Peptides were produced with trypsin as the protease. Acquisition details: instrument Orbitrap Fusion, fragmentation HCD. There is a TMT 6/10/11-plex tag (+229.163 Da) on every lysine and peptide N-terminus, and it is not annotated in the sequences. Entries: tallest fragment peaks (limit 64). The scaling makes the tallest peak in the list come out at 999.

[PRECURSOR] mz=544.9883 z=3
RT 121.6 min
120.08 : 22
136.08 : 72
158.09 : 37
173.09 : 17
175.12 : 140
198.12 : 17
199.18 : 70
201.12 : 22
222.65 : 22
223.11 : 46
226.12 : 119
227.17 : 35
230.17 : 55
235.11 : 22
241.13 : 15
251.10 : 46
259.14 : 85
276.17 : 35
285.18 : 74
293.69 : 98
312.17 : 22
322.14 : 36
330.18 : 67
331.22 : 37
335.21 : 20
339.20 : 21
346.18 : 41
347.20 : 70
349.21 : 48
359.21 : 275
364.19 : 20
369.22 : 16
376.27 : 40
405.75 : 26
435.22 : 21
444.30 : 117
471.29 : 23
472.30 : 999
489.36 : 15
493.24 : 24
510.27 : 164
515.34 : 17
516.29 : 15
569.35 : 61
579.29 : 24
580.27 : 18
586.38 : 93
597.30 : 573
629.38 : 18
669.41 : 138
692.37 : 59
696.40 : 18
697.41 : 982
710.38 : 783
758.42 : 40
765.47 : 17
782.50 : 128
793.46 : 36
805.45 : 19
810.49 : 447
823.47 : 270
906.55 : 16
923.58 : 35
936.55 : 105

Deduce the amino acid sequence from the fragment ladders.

From precursor m/z 544.9883 and charge 3+, the neutral mass comes to 1631.943 Da.

The y-ion series, read from the C-terminus, with a start of 19.018 (water plus a proton):
y1 175.12: +156.10 = R
y2 276.17: +101.05 = T
y3 347.20: +71.03 = A
y4 510.27: +163.07 = Y
y5 597.30: +87.03 = S
y6 710.38: +113.08 = L/I
y7 823.47: +113.09 = L/I
y8 936.55: +113.08 = L/I
Spacing between the final y ion and MH+: 696.40 = a gap, not read here

b ions, from the N-terminus, starting at a proton (1.007):
b1 359.21: +358.20 = E with the terminal +229.16
b2 472.30: +113.09 = L/I
b3 569.35: +97.05 = P
b4 697.41: +128.06 = Q
b5 810.49: +113.08 = L/I
b6 923.58: +113.09 = L/I

The matched peptide reads EIPQLILSYATR and has a calculated mass of 1631.945 Da. These steps cannot tell L from I.

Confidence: secure, 99%
Fragment annotation:
m/z 472.30: b2+
m/z 697.41: b4+
m/z 710.38: y6+
m/z 597.30: y5+
m/z 810.49: b5+
m/z 359.21: b1+
m/z 823.47: y7+
m/z 510.27: y4+
m/z 175.12: y1+
m/z 669.41: a4+
m/z 782.50: a5+
m/z 226.12: PQ internal
m/z 444.30: a2+
m/z 936.55: y8+
m/z 259.14: y2-NH3+
m/z 136.08: immonium Y
m/z 199.18: LI-CO internal
m/z 347.20: y3+
m/z 330.18: y3-NH3+
m/z 569.35: b3+
m/z 692.37: y6-H2O+
m/z 230.17: whole tag
m/z 223.11: SY-CO internal
m/z 251.10: SY internal
m/z 346.18: LSY-H2O internal
m/z 158.09: y1-NH3+
m/z 331.22: a1+
m/z 793.46: b5-NH3+
m/z 322.14: SYA internal
m/z 276.17: y2+
m/z 923.58: b6+
m/z 227.17: LI internal
m/z 493.24: y4-NH3+
m/z 579.29: y5-H2O+
m/z 235.11: YA internal
m/z 201.12: LS internal
m/z 435.22: LSYA internal
m/z 339.20: IPQ internal
m/z 364.19: LSY internal
m/z 805.45: y7-H2O+
m/z 580.27: y5-NH3+
m/z 173.09: AT internal
m/z 198.12: PQ-CO internal
m/z 906.55: b6-NH3+